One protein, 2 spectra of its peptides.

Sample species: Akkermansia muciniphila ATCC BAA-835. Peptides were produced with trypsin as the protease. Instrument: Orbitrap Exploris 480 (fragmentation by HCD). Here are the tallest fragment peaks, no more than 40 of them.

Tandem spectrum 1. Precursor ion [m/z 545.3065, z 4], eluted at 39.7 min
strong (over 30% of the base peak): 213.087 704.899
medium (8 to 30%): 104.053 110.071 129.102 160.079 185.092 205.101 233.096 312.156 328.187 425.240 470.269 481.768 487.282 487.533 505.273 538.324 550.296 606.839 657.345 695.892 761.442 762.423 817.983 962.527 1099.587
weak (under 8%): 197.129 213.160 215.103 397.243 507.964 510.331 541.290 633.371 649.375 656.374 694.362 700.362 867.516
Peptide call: MTPDVLLPVIHSIEKGTATR [99%]
Peak assignments: 505.273 y5 | 633.371 y6 | 962.527 y9 | 481.768 y9(2+) | 1099.587 y10 | 550.296 y10(2+) | 606.839 y11(2+) | 656.374 y12(2+) | 704.899 y13(2+) | 470.269 y13(3+) | 761.442 y14(2+) | 507.964 y14(3+) | 817.983 y15(2+) | 867.516 y16(2+) | 649.375 y18(3+) | 487.282 y18(4+) | 233.096 b2 | 541.290 y10-H2O(2+) | 695.892 y13-H2O(2+) | 205.101 a2 | 185.092 internal PD-CO | 197.129 internal PV | 213.087 internal PD | 213.160 internal VL | 215.103 internal DV | 312.156 internal PDV | 328.187 internal DVL | 425.240 internal PDVL | 538.324 internal PDVLL | 104.053 M immonium | 110.071 H immonium | 487.533 y18(4+) 13C

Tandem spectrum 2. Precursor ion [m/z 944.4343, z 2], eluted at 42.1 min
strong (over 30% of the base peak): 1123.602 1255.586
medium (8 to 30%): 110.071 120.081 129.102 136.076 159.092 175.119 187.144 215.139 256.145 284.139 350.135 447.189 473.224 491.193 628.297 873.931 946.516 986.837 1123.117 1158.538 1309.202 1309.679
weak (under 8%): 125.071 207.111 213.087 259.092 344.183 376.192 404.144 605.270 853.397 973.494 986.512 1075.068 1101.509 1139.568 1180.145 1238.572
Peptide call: AYDPWPGTFTNYWNR [90%]
Peak assignments: 175.119 y1 | 853.397 y6 | 1101.509 y8 | 1158.538 y9 | 1255.586 y10 | 628.297 y10(2+) | 350.135 b3 | 447.189 b4 | 1238.572 y10-NH3 | 207.111 a2 | 120.081 F immonium | 136.076 Y immonium | 159.092 W immonium

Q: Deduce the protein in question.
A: Methionyl-tRNA formyltransferase (fmt, B2UQR9).

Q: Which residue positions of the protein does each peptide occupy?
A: MTPDVLLPVIHSIEKGTATR (170-189), AYDPWPGTFTNYWNR (225-239).

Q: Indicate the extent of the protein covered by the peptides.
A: Residues covered: 35; residues in the protein: 314; coverage: 11%.